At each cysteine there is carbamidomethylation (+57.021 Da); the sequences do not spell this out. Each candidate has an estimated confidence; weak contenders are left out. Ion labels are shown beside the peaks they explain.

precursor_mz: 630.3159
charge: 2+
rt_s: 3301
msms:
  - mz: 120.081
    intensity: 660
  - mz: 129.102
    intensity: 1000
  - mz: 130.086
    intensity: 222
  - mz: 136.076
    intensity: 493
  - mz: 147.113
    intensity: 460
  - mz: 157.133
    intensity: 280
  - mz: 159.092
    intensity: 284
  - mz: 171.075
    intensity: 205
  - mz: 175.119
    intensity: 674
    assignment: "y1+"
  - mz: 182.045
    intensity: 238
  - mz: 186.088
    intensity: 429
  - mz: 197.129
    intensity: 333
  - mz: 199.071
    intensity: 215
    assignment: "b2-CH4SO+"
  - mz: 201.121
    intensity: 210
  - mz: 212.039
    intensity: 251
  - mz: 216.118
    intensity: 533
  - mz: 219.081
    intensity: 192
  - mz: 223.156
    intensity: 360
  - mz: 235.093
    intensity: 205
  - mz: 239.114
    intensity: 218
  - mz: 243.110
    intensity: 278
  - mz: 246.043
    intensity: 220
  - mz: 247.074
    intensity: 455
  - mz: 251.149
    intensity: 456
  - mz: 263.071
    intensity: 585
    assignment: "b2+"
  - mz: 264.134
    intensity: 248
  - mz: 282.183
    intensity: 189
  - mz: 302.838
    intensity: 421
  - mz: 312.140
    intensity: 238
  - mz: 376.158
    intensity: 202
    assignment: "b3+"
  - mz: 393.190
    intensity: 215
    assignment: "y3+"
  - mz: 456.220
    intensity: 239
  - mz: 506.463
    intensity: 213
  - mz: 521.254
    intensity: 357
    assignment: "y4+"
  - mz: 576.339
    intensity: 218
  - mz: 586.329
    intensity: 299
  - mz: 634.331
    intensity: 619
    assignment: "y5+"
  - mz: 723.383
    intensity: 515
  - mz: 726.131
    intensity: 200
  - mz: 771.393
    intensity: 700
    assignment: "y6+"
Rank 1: DM[Oxidation]LIHIQSMR
Probability: 99%
Other possibilities: none in contention
Mods: oxidation on M2
Precursor mass error: +0.8 ppm
Share of listed intensity explained: 25%
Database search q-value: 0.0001
From protein: Peroxidase (PMI1836, B4EZS4)
Residues the ladder does not order: D1-M2, S8-M9

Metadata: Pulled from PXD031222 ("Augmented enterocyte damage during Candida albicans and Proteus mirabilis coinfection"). Species listed for the study: Candida albicans and Proteus mirabilis HI4320. Sample conditions: strain: HI4320; medium: KBM cell culture medium; treatment: none (unconditioned medium); time: 5 h. Proteins were digested with trypsin. These spectra were measured on Q Exactive HF.